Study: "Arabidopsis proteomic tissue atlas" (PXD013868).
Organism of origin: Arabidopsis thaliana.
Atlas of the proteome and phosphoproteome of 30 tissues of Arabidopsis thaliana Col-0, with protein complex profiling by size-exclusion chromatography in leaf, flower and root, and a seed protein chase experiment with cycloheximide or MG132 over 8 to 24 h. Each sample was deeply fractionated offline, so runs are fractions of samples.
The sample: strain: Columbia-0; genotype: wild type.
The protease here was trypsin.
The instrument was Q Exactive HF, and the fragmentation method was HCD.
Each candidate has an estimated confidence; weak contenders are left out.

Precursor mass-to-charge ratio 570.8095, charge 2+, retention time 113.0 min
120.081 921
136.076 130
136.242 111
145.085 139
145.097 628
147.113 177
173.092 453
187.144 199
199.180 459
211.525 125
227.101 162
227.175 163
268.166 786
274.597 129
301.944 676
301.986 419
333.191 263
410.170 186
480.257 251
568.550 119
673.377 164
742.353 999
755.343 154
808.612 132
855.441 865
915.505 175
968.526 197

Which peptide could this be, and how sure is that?
- ATILFDFWK (0.99)

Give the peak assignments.
120.081 (immonium F), 145.097 (a2), 147.113 (y1), 173.092 (b2), 199.180 (internal IL-CO), 227.175 (internal IL), 268.166 (b3-H2O), 333.191 (y2), 410.170 (internal FDF), 480.257 (y3), 742.353 (y5), 855.441 (y6), 968.526 (y7)

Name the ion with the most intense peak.
Peak at m/z 742.353, assigned y5: the last 5 residues (FDFWK), charge 1+.

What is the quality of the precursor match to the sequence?
The deviation from the calculated m/z of 570.8080 is +2.6 ppm.